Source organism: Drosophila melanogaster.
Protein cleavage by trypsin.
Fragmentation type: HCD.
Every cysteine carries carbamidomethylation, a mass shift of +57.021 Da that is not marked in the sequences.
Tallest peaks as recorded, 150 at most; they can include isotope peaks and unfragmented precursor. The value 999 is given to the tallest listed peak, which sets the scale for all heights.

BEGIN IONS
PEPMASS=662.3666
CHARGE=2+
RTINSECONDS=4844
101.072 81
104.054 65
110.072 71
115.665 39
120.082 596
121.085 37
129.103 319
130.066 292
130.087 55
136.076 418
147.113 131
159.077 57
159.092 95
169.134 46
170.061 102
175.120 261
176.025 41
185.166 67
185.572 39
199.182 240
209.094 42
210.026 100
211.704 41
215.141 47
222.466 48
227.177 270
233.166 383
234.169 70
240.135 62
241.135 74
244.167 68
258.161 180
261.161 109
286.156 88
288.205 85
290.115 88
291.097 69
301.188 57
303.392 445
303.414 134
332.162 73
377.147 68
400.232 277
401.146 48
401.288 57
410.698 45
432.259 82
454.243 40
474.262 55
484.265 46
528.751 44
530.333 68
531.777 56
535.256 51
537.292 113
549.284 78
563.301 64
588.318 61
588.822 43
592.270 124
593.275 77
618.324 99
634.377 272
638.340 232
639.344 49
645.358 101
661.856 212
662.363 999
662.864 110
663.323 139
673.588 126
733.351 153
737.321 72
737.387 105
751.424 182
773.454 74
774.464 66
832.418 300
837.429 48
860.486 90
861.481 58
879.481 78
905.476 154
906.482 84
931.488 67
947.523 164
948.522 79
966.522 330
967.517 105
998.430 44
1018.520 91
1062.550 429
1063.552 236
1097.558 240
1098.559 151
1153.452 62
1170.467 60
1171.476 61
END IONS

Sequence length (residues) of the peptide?
It contains 11 residues.

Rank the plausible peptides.
- ILMSQLTHPQR (confidence 99%)

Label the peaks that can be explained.
y1 at 175.120 | y3 at 400.232 | y4 at 537.292 | y5 at 638.340 | y6 at 751.424 | y7 at 879.481 | y8 at 966.522 | y9 at 1097.558 | y9++ at 549.284 | b2 at 227.177 | y2-NH3 at 286.156 | b8-NH3++ at 454.243 | a2 at 199.182 | parent++ at 662.363 | immonium Q at 101.072 | immonium M at 104.054 | immonium H at 110.072 | y5 isotope at 639.344 | parent++ isotope at 662.864 | y8 isotope at 967.517 | y9 isotope at 1098.559
Another precursor seems to contribute: FLDSSKDEIIR/2 at m/z 661.86, with b2 at 261.161 | y2 at 288.205 | y3 at 401.288 | y4 at 530.333 | y5 at 645.358 | y6 at 773.454 | y7 at 860.486 | y8 at 947.523 | y9 at 1062.550